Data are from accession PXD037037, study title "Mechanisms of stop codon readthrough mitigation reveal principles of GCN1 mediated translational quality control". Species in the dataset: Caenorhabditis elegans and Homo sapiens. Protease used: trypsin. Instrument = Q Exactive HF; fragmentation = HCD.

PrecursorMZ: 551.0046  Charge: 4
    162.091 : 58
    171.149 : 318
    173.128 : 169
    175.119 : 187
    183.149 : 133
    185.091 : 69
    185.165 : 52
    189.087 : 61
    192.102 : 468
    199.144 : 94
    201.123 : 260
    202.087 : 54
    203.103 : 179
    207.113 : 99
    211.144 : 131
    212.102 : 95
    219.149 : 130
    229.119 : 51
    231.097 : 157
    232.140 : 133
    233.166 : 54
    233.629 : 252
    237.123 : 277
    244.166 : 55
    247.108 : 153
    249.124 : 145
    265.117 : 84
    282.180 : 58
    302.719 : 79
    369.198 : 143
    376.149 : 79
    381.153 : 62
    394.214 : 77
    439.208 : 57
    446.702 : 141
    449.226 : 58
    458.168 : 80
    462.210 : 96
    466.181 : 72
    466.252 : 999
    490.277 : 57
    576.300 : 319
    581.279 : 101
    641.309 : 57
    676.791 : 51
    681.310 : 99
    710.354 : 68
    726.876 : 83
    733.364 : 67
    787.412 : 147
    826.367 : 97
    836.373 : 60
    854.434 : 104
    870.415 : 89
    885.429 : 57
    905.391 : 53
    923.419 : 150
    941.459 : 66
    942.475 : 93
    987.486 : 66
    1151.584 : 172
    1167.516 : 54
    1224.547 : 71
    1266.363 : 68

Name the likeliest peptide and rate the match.
YTEFLGEHGPFPNMDPHGR
P(correct): 99%
Not ruled out: none close

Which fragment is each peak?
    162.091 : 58 ?
    171.149 : 318 ?
    173.128 : 169 ?
    175.119 : 187 y1
    183.149 : 133 ?
    185.091 : 69 ?
    185.165 : 52 ?
    189.087 : 61 ?
    192.102 : 468 ?
    199.144 : 94 ?
    201.123 : 260 ?
    202.087 : 54 ?
    203.103 : 179 ?
    207.113 : 99 ?
    211.144 : 131 ?
    212.102 : 95 ?
    219.149 : 130 ?
    229.119 : 51 ?
    231.097 : 157 ?
    232.140 : 133 y2
    233.166 : 54 ?
    233.629 : 252 y4^2
    237.123 : 277 a2
    244.166 : 55 ?
    247.108 : 153 b2-18
    249.124 : 145 ?
    265.117 : 84 b2
    282.180 : 58 ?
    302.719 : 79 ?
    369.198 : 143 y3
    376.149 : 79 b3-18
    381.153 : 62 int GEHG
    394.214 : 77 ?
    439.208 : 57 int HGPF
    446.702 : 141 ?
    449.226 : 58 y4-17
    458.168 : 80 int PNMD
    462.210 : 96 y8^2
    466.181 : 72 ?
    466.252 : 999 y4
    490.277 : 57 ?
    576.300 : 319 ?
    581.279 : 101 y5
    641.309 : 57 ?
    676.791 : 51 ?
    681.310 : 99 y12^2
    710.354 : 68 ?
    726.876 : 83 ?
    733.364 : 67 ?
    787.412 : 147 ?
    826.367 : 97 y7
    836.373 : 60 ?
    854.434 : 104 ?
    870.415 : 89 ?
    885.429 : 57 ?
    905.391 : 53 ?
    923.419 : 150 y8
    941.459 : 66 ?
    942.475 : 93 ?
    987.486 : 66 ?
    1151.584 : 172 ?
    1167.516 : 54 ?
    1224.547 : 71 y11
    1266.363 : 68 ?